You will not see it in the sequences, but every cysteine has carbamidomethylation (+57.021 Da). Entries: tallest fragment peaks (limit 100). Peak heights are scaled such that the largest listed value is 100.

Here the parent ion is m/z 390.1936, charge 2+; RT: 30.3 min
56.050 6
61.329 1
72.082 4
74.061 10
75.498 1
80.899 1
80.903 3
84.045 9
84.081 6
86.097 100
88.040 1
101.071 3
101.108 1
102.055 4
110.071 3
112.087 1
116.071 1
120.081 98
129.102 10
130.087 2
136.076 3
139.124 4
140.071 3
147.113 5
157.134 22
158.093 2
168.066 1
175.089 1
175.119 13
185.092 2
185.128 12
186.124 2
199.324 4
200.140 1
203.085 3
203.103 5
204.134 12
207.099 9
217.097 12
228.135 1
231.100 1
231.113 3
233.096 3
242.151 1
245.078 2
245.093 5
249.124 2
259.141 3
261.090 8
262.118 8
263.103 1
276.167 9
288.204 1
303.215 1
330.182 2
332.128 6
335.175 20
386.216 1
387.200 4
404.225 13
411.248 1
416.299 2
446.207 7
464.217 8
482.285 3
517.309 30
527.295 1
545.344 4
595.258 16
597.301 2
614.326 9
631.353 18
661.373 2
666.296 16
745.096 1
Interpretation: LAMEMGK (99%)
Molecular formula: C32H58N8O10S2
Calculated monoisotopic mass: 778.3717 Da
Mass error: +1.2 ppm
Cleavages seen: 6 of 6
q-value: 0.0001
Order not shown by the fragments: none
Ions assigned: 84.05 = E-H2O immonium; 84.08 = K-NH3 immonium; 86.10 = L/I immonium; 101.11 = K immonium; 102.06 = E immonium; 129.10 = y1-H2O; 130.09 = y1-NH3; 147.11 = y1; 157.13 = a2; 185.13 = b2; 186.12 = y2-H2O; 204.13 = y2; 332.13 = internal AME; 335.18 = y3; 446.21 = y4-H2O; 464.22 = y4; 595.26 = y5; 666.30 = y6

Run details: Biological source: Schistosoma mansoni. Recorded for this sample: material: esophageal fragment; time: adult, 45 days after mouse infection. Digestion was done with trypsin.